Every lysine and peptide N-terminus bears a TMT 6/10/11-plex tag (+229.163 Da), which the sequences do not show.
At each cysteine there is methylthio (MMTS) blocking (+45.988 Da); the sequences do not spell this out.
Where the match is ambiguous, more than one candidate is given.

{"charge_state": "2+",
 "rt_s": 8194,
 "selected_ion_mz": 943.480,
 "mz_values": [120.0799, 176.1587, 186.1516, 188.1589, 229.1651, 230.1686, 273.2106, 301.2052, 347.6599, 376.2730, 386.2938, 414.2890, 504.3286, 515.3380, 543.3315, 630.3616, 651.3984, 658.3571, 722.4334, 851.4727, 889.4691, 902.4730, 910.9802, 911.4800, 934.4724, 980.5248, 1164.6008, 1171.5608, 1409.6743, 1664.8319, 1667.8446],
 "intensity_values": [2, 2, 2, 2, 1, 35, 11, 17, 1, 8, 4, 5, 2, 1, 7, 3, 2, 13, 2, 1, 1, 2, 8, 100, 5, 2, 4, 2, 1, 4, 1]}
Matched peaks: 376.2730: y1; 504.3286: y2; 651.3984: y3; 722.4334: y4; 851.4727: y5; 980.5248: y6; 301.2052: b1; 414.2890: b2; 543.3315: b3; 658.3571: b4; 1164.6008: y8-CH4SO; 1171.5608: b9-CH4SO; 273.2106: a1; 386.2938: a2; 515.3380: a3; 630.3616: a4; 911.4800: p-CH4SO(2+); 934.4724: p-H2O(2+); 120.0799: Imm-F; 230.1686: cleaved tag
Call: AIEDM(ox)TEEAFQK
Match confidence: confident, 99%
Elemental formula: C76[13C]8H134N16[15N]2O28S
Calculated monoisotopic mass: 1884.9545 Da
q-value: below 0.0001
Order not shown by the fragments: M5-T6

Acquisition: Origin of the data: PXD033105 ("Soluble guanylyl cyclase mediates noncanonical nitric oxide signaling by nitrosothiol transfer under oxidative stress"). The study's record names Mus musculus and Rattus norvegicus. Proteins digested with trypsin, TMT 10-plex labelled, pooled, high-pH RP fractionated; biotinylated (formerly S-nitrosated) peptides enriched by avidin affinity; nano-LC C18 on Orbitrap, data-dependent CID MS/MS. Digestion enzyme: trypsin. Mass spectrometer: Q Exactive HF.